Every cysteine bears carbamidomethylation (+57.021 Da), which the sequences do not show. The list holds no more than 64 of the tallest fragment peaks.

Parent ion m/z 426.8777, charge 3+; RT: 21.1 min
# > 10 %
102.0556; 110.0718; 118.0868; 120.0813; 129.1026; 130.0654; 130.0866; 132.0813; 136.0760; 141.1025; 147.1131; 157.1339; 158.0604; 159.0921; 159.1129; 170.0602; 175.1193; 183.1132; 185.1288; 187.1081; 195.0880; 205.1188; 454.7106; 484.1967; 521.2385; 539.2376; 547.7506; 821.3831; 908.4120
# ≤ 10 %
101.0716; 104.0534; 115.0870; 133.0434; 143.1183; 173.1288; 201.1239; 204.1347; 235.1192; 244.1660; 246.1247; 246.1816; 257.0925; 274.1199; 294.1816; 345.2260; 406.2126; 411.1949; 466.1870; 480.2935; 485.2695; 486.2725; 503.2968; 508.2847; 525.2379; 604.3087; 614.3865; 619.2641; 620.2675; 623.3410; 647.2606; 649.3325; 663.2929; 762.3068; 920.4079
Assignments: 147.1131 -> y1; 246.1816 -> y2; 406.2126 -> y3; 521.2385 -> y4; 649.3325 -> y5; 821.3831 -> y7; 411.1949 -> y7²⁺; 908.4120 -> y8; 454.7106 -> y8²⁺; 547.7506 -> y9²⁺; 185.1288 -> b2; 129.1026 -> y1-H2O; 130.0866 -> y1-NH3; 539.2376 -> y9-NH3²⁺; 157.1339 -> a2; 133.0434 -> immonium C(cam); 159.0921 -> immonium W
Peptide matches:
#1 AIWSGDKDCVK [0.99]
Chemical formula: C55H87N15O18S
Precursor mass error: +3.0 ppm
Share of listed intensity explained: 47%
Bonds covered: 8 of 10
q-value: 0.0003
Source protein: Myotrophin-like (LOC116294760, A0A6P8HS28)
Measured neutral mass: 1277.611 Da
Specificity: one end was not made by the enzyme

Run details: Species sampled: Actinia fragacea. Sample conditions: extract: SDT buffer protein extract, trypsin digest. Proteins were subjected to digestion with trypsin. MS2 spectra: HCD, acquired on Q Exactive HF.